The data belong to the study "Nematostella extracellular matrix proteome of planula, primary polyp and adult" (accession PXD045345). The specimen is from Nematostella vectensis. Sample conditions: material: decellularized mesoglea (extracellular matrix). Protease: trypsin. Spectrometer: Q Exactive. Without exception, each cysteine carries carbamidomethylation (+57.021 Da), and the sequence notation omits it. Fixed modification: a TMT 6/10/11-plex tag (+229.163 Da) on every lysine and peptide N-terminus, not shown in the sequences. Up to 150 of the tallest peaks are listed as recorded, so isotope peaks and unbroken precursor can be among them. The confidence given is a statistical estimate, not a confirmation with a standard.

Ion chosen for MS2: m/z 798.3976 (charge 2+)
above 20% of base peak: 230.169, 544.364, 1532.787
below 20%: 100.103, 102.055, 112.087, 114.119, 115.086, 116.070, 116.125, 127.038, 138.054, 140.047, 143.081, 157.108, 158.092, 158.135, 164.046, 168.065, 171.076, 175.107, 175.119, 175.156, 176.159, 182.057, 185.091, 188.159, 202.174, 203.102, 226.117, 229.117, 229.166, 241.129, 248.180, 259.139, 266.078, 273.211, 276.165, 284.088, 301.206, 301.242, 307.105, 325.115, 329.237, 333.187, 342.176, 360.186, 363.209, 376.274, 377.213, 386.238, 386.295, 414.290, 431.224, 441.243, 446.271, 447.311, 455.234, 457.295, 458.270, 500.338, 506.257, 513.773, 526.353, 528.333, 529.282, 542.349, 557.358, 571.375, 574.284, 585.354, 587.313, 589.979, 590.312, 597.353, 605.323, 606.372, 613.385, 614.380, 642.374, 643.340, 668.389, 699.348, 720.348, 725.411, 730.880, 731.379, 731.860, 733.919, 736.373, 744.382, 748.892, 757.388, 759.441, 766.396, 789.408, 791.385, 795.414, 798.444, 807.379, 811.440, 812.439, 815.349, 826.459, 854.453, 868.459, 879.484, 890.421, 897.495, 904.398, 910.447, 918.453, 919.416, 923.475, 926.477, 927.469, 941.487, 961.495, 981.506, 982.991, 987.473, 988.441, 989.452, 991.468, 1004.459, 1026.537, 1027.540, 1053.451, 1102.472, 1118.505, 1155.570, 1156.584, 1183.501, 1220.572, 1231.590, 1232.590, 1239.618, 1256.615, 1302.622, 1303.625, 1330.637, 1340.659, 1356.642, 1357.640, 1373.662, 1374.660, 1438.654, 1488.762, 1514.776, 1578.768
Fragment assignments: 175.119 = y1 +R | 276.165 = y2 +T | 377.213 = y3 +T | 506.257 = y4 +E | 605.323 = y5 +V | 720.348 = y6 +D | 807.379 = y7 +S | 301.206 = b1 +A | 414.290 = b2 +L | 528.333 = b3 +N | 642.374 = b4 +N | 789.408 = b5 +M(ox) | 991.468 = b7 +SD | 157.108 = y1-H2O | 158.092 = y1-NH3 | 259.139 = y2-NH3 | 360.186 = y3-NH3 | 587.313 = y5-H2O | 890.421 = y8-CH4SO | 1004.459 = y9-CH4SO | 1118.505 = y10-CH4SO | 1231.590 = y11-CH4SO | 725.411 = b5-CH4SO | 812.439 = b6-CH4SO | 927.469 = b7-CH4SO | 1026.537 = b8-CH4SO | 1302.622 = b10-H2O | 273.211 = a1 | 386.295 = a2 | 500.338 = a3 | 614.380 = a4 | 766.396 = p-CH4SO²⁺ | 102.055 = immonium E | 112.087 = immonium R-NH3 | 230.169 = whole tag
Peptide call: ALNNM(ox)SDVETTR
How sure: 0.99
Could also be: nothing close
Mods: oxidation on M5; Calculated mass: 1594.7824 Da; Precursor error: -1.1 ppm; Backbone bonds with an ion: 11 of 11; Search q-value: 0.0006; Protein: Armadillo segment polarity protein (NEMVEDRAFT_v1g121854, A7SKL8); Protein positions: 187-198; Organism: Nematostella vectensis; Observed mass: 1594.781 Da